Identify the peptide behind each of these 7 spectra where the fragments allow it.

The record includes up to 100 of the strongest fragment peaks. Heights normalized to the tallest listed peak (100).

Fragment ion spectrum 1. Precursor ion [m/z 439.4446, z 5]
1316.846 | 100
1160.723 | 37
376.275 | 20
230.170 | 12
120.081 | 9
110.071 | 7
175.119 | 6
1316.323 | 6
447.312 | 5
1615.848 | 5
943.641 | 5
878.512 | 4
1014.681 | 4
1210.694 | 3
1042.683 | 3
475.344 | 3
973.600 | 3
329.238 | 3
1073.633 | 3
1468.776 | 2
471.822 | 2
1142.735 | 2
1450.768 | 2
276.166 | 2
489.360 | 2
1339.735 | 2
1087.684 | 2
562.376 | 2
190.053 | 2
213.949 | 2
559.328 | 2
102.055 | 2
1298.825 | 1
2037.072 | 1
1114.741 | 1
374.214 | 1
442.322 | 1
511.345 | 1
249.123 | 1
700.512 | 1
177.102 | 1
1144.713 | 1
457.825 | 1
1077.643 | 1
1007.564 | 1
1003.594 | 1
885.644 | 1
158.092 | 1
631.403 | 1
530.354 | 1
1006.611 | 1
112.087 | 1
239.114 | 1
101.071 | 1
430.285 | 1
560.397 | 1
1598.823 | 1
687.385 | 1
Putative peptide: FEEHK[+229.1629]NEK[+229.1629]DMAK[+229.1629]
Confidence: more likely than not
Close rivals: none
Peak labels: 376.275: y1 | 447.312: y2 | 1615.848: b9 | 430.285: y2-NH3 | 1598.823: b9-NH3 | 249.123: a2 | 102.055: imm(E) | 110.071: imm(H) | 120.081: imm(F) | 230.170: tag ion

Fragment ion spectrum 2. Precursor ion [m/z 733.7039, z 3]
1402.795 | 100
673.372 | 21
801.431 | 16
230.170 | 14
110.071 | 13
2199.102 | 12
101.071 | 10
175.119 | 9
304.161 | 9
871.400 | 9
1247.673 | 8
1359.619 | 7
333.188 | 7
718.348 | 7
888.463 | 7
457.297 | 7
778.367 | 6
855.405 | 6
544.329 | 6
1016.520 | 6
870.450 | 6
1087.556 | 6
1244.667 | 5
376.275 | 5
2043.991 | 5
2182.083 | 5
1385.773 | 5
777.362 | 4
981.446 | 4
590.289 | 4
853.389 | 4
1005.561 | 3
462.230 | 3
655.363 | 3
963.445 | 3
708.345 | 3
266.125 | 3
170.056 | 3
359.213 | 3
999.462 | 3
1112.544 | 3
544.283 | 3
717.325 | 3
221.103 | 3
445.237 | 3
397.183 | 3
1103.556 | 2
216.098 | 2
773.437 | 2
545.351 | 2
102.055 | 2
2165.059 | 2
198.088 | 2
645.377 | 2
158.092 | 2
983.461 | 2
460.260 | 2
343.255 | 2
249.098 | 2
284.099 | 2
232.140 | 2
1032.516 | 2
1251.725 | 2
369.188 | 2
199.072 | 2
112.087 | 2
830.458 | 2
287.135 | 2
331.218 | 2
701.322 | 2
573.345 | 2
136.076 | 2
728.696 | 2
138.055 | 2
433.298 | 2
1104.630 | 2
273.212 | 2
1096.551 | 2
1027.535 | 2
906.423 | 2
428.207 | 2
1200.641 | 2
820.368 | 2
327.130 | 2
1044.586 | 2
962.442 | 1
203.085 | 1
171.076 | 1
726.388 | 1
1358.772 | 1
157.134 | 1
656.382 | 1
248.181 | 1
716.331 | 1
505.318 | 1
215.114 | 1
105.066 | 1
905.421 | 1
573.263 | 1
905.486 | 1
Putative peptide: [+229.1629]-LNSEQSQALQH[+15.9949]QQETGR
Confidence: more likely than not
Close rivals: none
Peak labels: 175.119: y1 | 232.140: y2 | 333.188: y3 | 462.230: y4 | 590.289: y5 | 718.348: y6 | 871.400: y7 | 999.462: y8 | 1112.544: y9 | 343.255: b1 | 457.297: b2 | 544.329: b3 | 673.372: b4 | 801.431: b5 | 888.463: b6 | 1016.520: b7 | 1087.556: b8 | 1200.641: b9 | 158.092: y1-NH3 | 215.114: y2-NH3 | 573.263: y5-NH3 | 287.135: y5-NH3++ | 701.322: y6-NH3 | 853.389: y7-H2O | 981.446: y8-H2O | 655.363: b4-H2O | 870.450: b6-H2O | 645.377: a4 | 773.437: a5 | 2199.102: precursor | 101.071: imm(Q) | 102.055: imm(E) | 110.071: imm(H) | 112.087: imm(R-NH3) | 230.170: tag ion

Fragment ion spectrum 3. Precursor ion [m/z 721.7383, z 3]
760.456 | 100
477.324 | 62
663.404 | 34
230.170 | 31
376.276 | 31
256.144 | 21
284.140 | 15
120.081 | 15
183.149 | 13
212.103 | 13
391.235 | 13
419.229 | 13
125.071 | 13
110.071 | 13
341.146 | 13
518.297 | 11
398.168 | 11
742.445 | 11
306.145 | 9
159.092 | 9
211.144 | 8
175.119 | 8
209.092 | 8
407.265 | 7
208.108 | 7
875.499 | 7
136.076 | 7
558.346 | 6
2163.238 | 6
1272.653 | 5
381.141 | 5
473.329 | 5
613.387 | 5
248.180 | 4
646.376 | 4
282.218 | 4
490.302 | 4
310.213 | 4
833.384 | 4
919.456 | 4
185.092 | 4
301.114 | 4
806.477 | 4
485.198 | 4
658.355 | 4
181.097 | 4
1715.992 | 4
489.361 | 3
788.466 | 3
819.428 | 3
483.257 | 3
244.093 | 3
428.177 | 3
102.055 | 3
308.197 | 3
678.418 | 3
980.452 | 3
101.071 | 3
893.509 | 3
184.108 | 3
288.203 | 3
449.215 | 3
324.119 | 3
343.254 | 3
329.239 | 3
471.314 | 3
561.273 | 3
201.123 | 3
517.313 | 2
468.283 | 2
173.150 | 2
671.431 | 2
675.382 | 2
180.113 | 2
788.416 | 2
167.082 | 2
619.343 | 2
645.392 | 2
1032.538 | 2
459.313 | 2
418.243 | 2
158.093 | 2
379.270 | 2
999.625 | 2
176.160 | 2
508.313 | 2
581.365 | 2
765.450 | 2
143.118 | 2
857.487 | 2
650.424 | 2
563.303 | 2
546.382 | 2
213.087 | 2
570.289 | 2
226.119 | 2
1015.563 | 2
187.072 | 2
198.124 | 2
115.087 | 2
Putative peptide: QPPLVTGISPNEGIPWTK[+229.1629]
Confidence: highly likely
Close rivals: none
Peak labels: 376.276: y1 | 477.324: y2 | 663.404: y3 | 760.456: y4 | 226.119: b2 | 806.477: b8 | 893.509: b9 | 459.313: y2-H2O | 645.392: y3-H2O | 646.376: y3-NH3 | 742.445: y4-H2O | 208.108: b2-H2O | 209.092: b2-NH3 | 306.145: b3-NH3 | 418.243: b4-H2O | 419.229: b4-NH3 | 517.313: b5-H2O | 518.297: b5-NH3 | 619.343: b6-NH3 | 675.382: b7-H2O | 788.466: b8-H2O | 875.499: b9-H2O | 1272.653: b13-H2O | 101.071: a1 | 198.124: a2 | 167.082: SP-H2O internal | 183.149: PL-CO internal | 184.108: PN-CO internal | 185.092: SP internal | 187.072: EG internal | 201.123: VT internal | 211.144: PL internal | 212.103: PN internal | 244.093: NE internal | 256.144: PW-CO internal | 284.140: PW internal | 301.114: NEG internal | 308.197: PPL internal | 310.213: PLV internal | 341.146: PNE internal | 398.168: PNEG internal | 407.265: PPLV internal | 428.177: SPNE internal | 468.283: PLVTG internal | 508.313: PPLVT internal | 581.365: PLVTGI internal | 102.055: imm(E) | 159.092: imm(W) | 230.170: tag ion

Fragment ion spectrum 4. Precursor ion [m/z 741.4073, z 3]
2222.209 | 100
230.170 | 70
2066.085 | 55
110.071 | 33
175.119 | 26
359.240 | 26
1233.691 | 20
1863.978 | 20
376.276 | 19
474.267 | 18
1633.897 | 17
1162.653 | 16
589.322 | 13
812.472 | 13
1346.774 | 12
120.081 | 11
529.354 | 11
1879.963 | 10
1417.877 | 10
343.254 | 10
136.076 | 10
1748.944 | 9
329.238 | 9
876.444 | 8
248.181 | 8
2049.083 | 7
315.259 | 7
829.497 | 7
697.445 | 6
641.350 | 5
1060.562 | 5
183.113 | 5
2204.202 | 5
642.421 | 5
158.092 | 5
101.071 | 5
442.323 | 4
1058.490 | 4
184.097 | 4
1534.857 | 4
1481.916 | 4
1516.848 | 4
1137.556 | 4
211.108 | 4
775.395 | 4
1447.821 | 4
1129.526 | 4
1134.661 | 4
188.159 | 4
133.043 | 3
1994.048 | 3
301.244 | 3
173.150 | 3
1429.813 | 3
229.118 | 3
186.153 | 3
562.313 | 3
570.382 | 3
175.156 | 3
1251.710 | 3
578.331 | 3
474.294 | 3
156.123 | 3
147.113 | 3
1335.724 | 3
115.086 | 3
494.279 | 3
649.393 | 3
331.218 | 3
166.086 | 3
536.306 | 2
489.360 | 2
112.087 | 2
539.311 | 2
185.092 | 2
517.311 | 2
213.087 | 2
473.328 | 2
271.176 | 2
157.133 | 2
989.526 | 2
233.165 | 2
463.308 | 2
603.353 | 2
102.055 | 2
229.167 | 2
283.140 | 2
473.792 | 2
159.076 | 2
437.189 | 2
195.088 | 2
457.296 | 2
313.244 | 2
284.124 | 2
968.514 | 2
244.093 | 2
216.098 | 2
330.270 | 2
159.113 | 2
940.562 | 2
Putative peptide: [+229.1629]-IMDK[+229.1629]SEAITSVDDAIR
Confidence: almost certain
Close rivals: none
Peak labels: 175.119: y1 | 359.240: y3 | 474.267: y4 | 775.395: y7 | 876.444: y8 | 989.526: y9 | 1060.562: y10 | 1879.963: y15 | 343.254: b1 | 474.294: b2 | 589.322: b3 | 473.792: b4++ | 517.311: b5++ | 1162.653: b6 | 1233.691: b7 | 1346.774: b8 | 1447.821: b9 | 1534.857: b10 | 1748.944: b12 | 1863.978: b13 | 158.092: y1-NH3 | 271.176: y2-NH3 | 1429.813: b9-H2O | 1516.848: b10-H2O | 315.259: a1 | 1134.661: a6 | 2222.209: precursor | 102.055: imm(E) | 112.087: imm(R-NH3) | 230.170: tag ion

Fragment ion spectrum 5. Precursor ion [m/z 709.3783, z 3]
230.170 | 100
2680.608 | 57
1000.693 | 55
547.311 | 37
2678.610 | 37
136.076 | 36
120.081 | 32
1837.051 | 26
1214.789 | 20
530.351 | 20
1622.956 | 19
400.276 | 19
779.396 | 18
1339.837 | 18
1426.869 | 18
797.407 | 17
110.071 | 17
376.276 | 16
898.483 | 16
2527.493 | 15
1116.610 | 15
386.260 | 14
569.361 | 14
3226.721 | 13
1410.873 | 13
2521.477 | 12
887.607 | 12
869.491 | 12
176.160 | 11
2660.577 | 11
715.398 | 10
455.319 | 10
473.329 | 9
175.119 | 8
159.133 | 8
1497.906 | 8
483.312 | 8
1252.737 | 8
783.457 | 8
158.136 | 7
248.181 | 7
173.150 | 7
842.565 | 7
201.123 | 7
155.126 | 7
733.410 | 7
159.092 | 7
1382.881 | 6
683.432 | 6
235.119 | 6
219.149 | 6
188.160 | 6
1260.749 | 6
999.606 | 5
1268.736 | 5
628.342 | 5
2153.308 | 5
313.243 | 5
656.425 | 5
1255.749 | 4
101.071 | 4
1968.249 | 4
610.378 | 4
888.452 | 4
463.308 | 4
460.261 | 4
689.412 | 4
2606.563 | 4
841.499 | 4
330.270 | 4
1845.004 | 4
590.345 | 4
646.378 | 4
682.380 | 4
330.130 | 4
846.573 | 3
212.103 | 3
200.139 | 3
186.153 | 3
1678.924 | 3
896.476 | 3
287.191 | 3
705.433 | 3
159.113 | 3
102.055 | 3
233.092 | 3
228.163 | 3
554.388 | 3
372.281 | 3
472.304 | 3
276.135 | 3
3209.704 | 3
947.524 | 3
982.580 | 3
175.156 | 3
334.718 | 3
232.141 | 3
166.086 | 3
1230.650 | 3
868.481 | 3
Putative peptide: [+229.1629]-GLM[+15.9949]YSVNPNK[+229.1629]VDDLS
Confidence: more likely than not
Close rivals: none
Peak labels: 1116.610: y8 | 1230.650: y9 | 287.191: b1 | 400.276: b2 | 547.311: b3 | 797.407: b5 | 896.476: b6 | 201.123: y2-H2O | 483.312: b3-CH4SO | 646.378: b4-CH4SO | 733.410: b5-CH4SO | 779.396: b5-H2O | 372.281: a2 | 868.481: a6 | 136.076: imm(Y) | 230.170: tag ion

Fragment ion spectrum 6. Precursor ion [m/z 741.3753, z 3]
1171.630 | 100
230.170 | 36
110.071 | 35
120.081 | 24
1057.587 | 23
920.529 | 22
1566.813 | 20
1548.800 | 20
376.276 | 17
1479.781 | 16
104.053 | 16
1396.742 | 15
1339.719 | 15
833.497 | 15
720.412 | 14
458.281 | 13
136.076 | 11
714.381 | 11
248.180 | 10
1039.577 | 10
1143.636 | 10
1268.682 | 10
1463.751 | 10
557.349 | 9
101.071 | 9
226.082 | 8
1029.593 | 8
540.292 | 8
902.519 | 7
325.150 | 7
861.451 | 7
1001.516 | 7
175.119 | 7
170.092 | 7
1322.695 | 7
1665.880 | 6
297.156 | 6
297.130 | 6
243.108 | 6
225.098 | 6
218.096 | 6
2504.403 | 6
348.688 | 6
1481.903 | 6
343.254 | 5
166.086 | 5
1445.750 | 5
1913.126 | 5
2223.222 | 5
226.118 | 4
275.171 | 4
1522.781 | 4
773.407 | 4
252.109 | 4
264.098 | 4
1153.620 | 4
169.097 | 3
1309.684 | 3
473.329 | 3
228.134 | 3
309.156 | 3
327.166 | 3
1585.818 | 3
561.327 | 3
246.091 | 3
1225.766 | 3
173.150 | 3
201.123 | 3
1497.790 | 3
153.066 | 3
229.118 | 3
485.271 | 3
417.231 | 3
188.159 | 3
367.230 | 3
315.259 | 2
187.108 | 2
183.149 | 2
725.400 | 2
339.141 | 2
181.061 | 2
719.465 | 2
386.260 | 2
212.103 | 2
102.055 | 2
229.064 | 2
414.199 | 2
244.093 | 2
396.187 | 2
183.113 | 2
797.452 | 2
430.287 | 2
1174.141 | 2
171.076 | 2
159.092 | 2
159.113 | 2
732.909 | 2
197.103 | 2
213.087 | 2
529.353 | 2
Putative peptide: [+229.1629]-LDVYLSHNPAGTSVQNMF
Confidence: almost certain
Close rivals: none
Peak labels: 166.086: y1 | 297.130: y2 | 343.254: b1 | 458.281: b2 | 557.349: b3 | 720.412: b4 | 833.497: b5 | 920.529: b6 | 1057.587: b7 | 1171.630: b8 | 1268.682: b9 | 1339.719: b10 | 1396.742: b11 | 1497.790: b12 | 902.519: b6-H2O | 1039.577: b7-H2O | 1153.620: b8-H2O | 1322.695: b10-NH3 | 1479.781: b12-H2O | 1566.813: b13-H2O | 1665.880: b14-H2O | 315.259: a1 | 430.287: a2 | 529.353: a3 | 1029.593: a7 | 1143.636: a8 | 159.113: SV-CO internal | 169.097: PA internal | 183.113: LS-H2O internal | 187.108: SV internal | 197.103: SH-CO internal | 201.123: LS internal | 212.103: NP internal | 218.096: NM-CO internal | 225.098: SH internal | 226.118: PAG internal | 228.134: VQ internal | 243.108: QN internal | 246.091: NM internal | 252.109: HN internal | 327.166: PAGT internal | 339.141: SHN internal | 414.199: PAGTS internal | 101.071: imm(Q) | 104.053: imm(M) | 110.071: imm(H) | 120.081: imm(F) | 136.076: imm(Y) | 230.170: tag ion

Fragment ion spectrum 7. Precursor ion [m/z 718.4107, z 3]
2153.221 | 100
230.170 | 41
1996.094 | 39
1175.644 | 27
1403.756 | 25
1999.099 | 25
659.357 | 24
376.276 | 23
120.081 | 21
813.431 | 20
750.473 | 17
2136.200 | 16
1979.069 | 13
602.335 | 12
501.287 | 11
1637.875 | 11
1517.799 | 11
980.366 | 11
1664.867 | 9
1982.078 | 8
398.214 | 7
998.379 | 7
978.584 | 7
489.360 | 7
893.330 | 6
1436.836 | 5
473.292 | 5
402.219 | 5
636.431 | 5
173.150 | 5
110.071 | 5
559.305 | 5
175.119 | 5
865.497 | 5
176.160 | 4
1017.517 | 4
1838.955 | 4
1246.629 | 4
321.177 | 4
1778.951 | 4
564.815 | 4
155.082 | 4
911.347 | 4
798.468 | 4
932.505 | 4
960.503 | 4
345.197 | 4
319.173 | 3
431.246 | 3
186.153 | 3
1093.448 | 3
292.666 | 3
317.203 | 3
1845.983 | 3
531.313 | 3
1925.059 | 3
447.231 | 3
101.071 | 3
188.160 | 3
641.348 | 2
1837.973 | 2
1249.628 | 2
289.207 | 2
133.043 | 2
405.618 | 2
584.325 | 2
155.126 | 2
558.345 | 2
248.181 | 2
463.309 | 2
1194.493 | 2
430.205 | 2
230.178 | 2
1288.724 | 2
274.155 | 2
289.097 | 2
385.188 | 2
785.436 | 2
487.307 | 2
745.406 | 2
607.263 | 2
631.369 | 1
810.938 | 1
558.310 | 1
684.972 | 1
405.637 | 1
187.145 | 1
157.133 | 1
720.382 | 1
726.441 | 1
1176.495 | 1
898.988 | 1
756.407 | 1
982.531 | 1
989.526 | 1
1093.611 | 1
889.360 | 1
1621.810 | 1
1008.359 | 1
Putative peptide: [+229.1629]-SNQGSK[+229.1629]DLN[+0.9840]NFIK[+229.1629]
Confidence: almost certain
Close rivals: none
Peak labels: 376.276: y1 | 489.360: y2 | 636.431: y3 | 750.473: y4 | 865.497: y5 | 978.584: y6 | 1093.611: y7 | 317.203: b1 | 431.246: b2 | 559.305: b3 | 1175.644: b7 | 1288.724: b8 | 1403.756: b9 | 1517.799: b10 | 1664.867: b11 | 289.207: a1 | 531.313: a3 | 2153.221: precursor | 101.071: imm(Q) | 120.081: imm(F) | 230.170: tag ion

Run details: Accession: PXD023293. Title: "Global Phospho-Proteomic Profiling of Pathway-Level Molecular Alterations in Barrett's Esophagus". Sample organism: Homo sapiens. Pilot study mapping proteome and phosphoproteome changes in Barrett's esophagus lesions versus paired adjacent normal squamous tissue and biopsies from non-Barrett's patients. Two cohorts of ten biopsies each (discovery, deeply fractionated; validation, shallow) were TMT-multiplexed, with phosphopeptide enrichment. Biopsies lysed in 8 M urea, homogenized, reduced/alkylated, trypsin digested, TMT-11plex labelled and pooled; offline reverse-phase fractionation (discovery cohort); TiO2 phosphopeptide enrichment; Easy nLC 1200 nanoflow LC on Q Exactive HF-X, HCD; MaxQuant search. Digestion was done with trypsin. Spectra were acquired on Q Exactive HF-X. The peak lists were processed by MaxQuant, which moves fragments of known charge to their 1+ m/z.